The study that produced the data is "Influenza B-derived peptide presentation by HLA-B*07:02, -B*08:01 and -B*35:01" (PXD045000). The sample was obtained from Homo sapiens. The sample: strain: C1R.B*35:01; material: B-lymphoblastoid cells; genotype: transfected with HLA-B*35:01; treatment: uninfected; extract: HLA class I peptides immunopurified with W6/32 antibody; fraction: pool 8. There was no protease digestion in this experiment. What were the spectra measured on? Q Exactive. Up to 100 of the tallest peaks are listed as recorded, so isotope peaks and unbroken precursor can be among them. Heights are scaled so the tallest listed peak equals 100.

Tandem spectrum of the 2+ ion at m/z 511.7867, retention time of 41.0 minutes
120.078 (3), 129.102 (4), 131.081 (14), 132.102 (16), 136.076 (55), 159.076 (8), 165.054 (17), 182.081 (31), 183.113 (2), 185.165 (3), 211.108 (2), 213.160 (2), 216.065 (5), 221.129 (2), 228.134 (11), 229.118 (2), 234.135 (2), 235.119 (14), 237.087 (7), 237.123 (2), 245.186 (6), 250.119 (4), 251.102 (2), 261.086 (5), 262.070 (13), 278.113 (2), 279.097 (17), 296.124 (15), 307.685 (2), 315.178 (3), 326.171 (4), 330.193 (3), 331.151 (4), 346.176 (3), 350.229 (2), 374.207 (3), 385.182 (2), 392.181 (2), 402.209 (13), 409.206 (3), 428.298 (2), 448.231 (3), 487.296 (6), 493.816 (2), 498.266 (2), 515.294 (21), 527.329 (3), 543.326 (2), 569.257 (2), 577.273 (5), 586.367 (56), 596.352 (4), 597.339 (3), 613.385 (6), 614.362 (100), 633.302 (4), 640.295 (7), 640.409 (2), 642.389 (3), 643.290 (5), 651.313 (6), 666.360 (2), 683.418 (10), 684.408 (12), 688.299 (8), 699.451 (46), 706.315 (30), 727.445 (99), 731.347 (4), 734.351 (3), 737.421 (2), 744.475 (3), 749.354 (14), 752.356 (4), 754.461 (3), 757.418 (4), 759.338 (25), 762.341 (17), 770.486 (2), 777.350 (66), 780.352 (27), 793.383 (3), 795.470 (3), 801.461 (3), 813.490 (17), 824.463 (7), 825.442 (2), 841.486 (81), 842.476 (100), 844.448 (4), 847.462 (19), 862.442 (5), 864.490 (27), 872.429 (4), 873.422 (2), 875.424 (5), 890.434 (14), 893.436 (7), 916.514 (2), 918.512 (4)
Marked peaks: y1 +Y 182.081, y2 +N 296.124, y3 +L 409.206, y7 864.490, b2 +SA 159.076, b4 +SR 402.209, b5 +L 515.294, b6 +V 614.362, b6 2+ 307.685, b7 +L 727.445, b8 +N 841.486, y2-H2O 278.113, y2-NH3 279.097, y3-NH3 392.181, y7-NH3 847.462, y8-NH3 918.512, b4-NH3 385.182, b5-NH3 498.266, b6-H2O 596.352, b6-NH3 597.339, b8-NH3 824.463, a2 131.081, a5 487.296, a6 586.367, a7 699.451, a8 813.490, internal-LV-CO 185.165, internal-LV 213.160, internal-LN 228.134, internal-ASR 315.178, immonium Y 136.076
What it could be:
- SASRLVLNY: very high, 99%
Formula: C45H75N13O14
Monoisotopic mass: 1021.5556 Da
Error: +3.1 ppm
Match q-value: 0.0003
Species: Homo sapiens
Order taken from the database: S1-A2, S3-R4